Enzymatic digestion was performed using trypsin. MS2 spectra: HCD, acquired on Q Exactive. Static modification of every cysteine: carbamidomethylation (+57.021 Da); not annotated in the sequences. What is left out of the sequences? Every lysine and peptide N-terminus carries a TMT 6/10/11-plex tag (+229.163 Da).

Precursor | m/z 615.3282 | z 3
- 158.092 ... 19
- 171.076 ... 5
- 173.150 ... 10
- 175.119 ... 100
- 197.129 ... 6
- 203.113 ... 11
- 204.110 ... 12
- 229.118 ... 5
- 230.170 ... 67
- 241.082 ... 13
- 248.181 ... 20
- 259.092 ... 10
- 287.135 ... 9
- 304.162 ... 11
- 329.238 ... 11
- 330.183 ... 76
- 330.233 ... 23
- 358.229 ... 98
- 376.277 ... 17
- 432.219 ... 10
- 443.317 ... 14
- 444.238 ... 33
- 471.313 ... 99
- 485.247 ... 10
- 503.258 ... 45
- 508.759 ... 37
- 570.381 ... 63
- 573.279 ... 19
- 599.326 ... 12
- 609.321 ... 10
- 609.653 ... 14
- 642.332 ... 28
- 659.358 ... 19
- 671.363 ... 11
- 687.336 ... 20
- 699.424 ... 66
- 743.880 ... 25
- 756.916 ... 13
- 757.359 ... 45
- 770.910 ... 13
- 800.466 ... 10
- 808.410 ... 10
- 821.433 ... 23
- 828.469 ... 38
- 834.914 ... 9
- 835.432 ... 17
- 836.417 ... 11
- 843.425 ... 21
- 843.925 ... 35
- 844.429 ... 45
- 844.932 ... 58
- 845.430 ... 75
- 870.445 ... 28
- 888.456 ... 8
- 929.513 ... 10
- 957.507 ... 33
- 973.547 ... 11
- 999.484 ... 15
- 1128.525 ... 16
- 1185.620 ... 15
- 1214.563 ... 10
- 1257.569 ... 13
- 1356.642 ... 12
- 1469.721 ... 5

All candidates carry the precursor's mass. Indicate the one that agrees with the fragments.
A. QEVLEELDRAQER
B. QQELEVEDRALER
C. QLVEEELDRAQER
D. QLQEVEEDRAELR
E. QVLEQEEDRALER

Option: C; peptide: QLVEEELDRAQER. Matched ions (b and y): 18 for A, 7 for B, 21 for C, 7 for D and 10 for E.

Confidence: confident
Peak identities: 158.092 [y1-NH3] | 175.119 [y1] | 229.118 [internal-VE] | 230.170 [intact tag] | 241.082 [internal-EE-H2O] | 259.092 [internal-EE] | 287.135 [y2-NH3] | 304.162 [y2] | 330.183 [y5++] | 330.233 [a1] | 358.229 [b1] | 432.219 [y3] | 443.317 [a2] | 444.238 [y7++] | 471.313 [b2] | 485.247 [y4-H2O] | 503.258 [y4] | 508.759 [y8++] | 570.381 [b3] | 573.279 [y9++] | 609.321 [parent-H2O+++] | 609.653 [parent-NH3+++] | 642.332 [y5-NH3] | 659.358 [y5] | 671.363 [b9++] | 687.336 [y11++] | 699.424 [b4] | 743.880 [y12++] | 757.359 [y6-NH3] | 770.910 [b11++] | 800.466 [a5] | 828.469 [b5] | 835.432 [b12++] | 870.445 [y7-NH3] | 929.513 [a6] | 957.507 [b6] | 999.484 [y8-NH3] | 1128.525 [y9-NH3] | 1185.620 [b8] | 1257.569 [y10-NH3] | 1356.642 [y11-NH3] | 1469.721 [y12-NH3]